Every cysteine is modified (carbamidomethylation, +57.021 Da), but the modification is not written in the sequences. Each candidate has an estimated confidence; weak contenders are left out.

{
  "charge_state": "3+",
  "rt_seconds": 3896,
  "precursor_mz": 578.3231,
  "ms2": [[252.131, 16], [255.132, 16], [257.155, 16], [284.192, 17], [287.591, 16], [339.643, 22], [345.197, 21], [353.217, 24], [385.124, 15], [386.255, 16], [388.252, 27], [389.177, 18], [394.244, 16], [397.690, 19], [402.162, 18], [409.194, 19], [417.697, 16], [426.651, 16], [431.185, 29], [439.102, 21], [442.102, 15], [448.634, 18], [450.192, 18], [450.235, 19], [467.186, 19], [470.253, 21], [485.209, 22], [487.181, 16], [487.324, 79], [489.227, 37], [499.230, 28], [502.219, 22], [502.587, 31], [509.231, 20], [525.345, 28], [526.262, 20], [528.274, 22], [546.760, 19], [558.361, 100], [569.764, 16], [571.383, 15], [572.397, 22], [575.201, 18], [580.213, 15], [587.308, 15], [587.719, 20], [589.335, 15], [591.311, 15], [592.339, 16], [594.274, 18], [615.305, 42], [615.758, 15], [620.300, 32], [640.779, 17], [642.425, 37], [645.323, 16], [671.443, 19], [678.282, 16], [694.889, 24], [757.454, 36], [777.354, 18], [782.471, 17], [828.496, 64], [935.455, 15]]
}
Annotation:
mz,ion
388.252,y3
487.324,y4
526.262,b6-H2O
558.361,y5
671.443,y6
782.471,y7-NH3
Assignment: GVATQSNIYQIAVLQK
Probability correct: 90%
Elemental formula: C77H129N21O24 | Calculated mass: 1731.9519 Da | Mass error: -2.6 ppm | Backbone bonds with an ion: 4 of 15 | From protein: Uncharacterized protein (GSONMT00012332001, A0A060YH37) | Observed mass: 1731.947 Da | Order taken from the database: G1-Q10, L14-K16

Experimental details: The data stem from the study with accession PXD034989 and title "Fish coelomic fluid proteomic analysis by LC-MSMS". Digestion was done with trypsin. Mass spectrometer: timsTOF Pro.